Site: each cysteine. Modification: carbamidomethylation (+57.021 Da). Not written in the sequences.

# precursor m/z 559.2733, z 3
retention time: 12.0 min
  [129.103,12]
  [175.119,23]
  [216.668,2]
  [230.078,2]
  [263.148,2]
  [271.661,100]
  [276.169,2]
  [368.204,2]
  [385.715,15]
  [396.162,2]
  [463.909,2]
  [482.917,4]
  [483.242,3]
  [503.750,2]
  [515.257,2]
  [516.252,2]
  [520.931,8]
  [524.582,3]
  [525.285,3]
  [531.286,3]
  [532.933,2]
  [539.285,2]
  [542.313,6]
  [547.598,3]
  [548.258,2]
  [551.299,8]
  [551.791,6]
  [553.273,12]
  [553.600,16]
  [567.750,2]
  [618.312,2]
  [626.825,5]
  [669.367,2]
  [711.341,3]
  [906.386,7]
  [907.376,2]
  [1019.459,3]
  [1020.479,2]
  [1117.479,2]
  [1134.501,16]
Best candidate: DNGHGGRPDLDPNRR
Reliability: 90%
Runners-up: none
PTMs: none | Calculated mass: 1674.7935 Da | Explained intensity: 80% | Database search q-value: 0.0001 | Source protein: Cell wall synthesis protein Wag31 (FRAAL2205, Q0RNN2) | Location: 305-319 | Precursor neutral mass: 1674.798 Da | Order not shown by the fragments: G5-D9, P12-R14
Peaks accounted for:
  175.12 y1
  230.08 b2
  263.15 y4-NH3 2+
  271.66 y4 2+
  368.20 internal PNR
  385.72 y6 2+
  463.91 y12 3+
  482.92 y13 3+
  483.24 y8-NH3 2+
  520.93 y14 3+
  525.29 y4-NH3
  542.31 y4
  553.27 p-H2O 3+
  553.60 p-NH3 3+
  567.75 b11 2+
  618.31 y11-NH3 2+
  626.83 y11 2+
  906.39 b9
  1019.46 b10
  1117.48 b11-NH3
  1134.50 b11

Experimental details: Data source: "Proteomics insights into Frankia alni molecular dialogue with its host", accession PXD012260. The sample originates from Frankia alni ACN14a. The sample: strain: ACN14a. The protease here was trypsin. Spectra from Q Exactive.